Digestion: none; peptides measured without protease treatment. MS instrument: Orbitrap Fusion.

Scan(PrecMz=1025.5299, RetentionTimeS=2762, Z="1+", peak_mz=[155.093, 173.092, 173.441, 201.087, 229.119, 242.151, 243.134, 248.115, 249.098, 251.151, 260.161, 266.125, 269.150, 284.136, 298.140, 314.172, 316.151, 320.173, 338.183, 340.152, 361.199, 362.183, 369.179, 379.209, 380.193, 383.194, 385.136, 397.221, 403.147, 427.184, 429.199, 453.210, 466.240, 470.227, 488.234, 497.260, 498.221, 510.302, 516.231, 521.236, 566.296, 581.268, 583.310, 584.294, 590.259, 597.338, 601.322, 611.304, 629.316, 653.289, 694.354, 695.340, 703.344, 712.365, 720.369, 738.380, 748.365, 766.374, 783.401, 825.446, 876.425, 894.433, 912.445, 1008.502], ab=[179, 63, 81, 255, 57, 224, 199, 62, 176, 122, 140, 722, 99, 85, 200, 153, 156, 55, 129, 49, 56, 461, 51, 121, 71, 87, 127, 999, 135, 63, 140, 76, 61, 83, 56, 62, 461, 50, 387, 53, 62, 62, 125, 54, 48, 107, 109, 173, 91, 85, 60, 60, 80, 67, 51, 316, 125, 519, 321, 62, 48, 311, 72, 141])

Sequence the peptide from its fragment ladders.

Given a precursor m/z of 1025.5299 and a charge of 1+, the neutral mass equals 1024.523 Da.

y ions: C-terminus first, starting mass water plus a proton (19.018):
y2 260.161: +241.143 = possibly L/I + Q (order not shown)
y3 397.221: +137.060 = H
y4 510.302: +113.081 = L/I
y5 597.338: +87.036 = S
y6 712.365: +115.027 = D
y7 825.446: +113.081 = L/I
Remainder from the last y ion to MH+: 200.08 = possibly A + E (order not shown)

The b series goes from the N-terminus, and its starting value is a proton (1.007):
b2 201.087: +200.080 = possibly A + E, or C + P (order not shown)
b3 314.172: +113.085 = L/I
b4 429.199: +115.027 = D
b5 516.231: +87.032 = S
b6 629.316: +113.085 = L/I
b7 766.374: +137.058 = H
b8 894.433: +128.059 = Q
Remaining mass between the last b ion and MH+ - H2O: 113.09 = L/I

Partial sequence: [200.080 Da]LDSLHQL. I and L are not distinguished.

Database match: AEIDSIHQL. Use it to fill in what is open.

Gap 200.080 -> AE (200.080)
Its calculated mass is 1024.519 Da, and the precursor gives 1024.523.

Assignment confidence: 99%
Ion assignments:
397.221: y(3)+
266.125: internal HQ
766.374: b(7)+
498.221: b(5)-H2O+
516.231: b(5)+
738.380: a(7)+
894.433: b(8)+
201.087: b(2)+
242.151: y(2)-H2O+
298.140: internal IDS-H2O
243.134: internal EI
611.304: b(6)-H2O+
316.151: internal IDS
314.172: b(3)+
1008.502: precursor-NH3+
260.161: y(2)+
429.199: b(4)+
338.183: internal SIH
748.365: b(7)-H2O+
251.151: internal IH
379.209: y(3)-H2O+
601.322: a(6)+
597.338: y(5)+
629.316: b(6)+
453.210: internal DSIH
712.365: y(6)+
173.092: a(2)+
825.446: y(7)+
466.240: internal SIHQ
694.354: y(6)-H2O+
695.340: y(6)-NH3+
229.119: internal ID
488.234: a(5)+
320.173: internal SIH-H2O
510.302: y(4)+
876.425: b(8)-H2O+